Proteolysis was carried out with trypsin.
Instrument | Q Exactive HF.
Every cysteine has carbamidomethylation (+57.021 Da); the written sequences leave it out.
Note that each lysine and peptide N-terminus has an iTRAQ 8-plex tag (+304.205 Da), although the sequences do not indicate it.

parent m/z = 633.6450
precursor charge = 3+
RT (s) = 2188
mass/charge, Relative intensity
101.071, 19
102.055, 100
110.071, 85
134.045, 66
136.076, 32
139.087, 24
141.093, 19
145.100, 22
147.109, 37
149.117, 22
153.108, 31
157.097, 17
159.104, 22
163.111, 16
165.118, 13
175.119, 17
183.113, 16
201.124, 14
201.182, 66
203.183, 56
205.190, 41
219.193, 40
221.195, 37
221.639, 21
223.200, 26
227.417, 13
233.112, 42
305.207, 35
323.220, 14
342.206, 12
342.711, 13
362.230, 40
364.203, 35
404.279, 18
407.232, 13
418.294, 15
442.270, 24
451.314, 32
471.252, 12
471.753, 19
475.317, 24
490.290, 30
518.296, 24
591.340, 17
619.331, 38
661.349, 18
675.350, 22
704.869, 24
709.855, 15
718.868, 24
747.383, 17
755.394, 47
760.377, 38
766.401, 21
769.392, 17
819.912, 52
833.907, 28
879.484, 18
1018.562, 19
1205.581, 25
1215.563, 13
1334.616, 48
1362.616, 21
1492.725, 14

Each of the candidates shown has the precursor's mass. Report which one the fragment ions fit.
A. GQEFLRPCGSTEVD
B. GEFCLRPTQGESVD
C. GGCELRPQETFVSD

Final answer: A, GQEFLRPCGSTEVD. Matched b and y ion counts: 12 for A, 4 for B and 2 for C.

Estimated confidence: 0.99
Fragment ions: 101.071 [Imm-Q] | 102.055 [Imm-E] | 134.045 [y1] | 233.112 [y2] | 362.230 [b1] | 490.290 [b2] | 518.296 [b6++] | 591.340 [a3] | 619.331 [b3] | 675.350 [b9++] | 709.855 [b10-H2O++] | 718.868 [b10++] | 760.377 [b11-H2O++] | 766.401 [b4] | 769.392 [b11++] | 833.907 [b12++] | 879.484 [b5] | 1018.562 [b6-NH3]